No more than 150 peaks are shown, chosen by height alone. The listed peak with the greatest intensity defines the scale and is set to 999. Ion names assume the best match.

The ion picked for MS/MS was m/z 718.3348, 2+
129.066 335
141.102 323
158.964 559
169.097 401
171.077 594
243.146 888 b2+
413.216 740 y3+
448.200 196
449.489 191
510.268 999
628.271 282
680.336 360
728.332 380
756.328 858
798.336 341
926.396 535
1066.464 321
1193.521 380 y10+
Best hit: NKDEGEVHNHEK
Match confidence: 60%
Precursor neutral mass: 1434.655 Da

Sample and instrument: The specimen is from Equus caballus. Recorded for this sample: material: superficial digital flexor tendon interfascicular matrix; time: 0 days (not weight-bearing). Digestion protease: trypsin. Measurements were performed with Q Exactive as the instrument.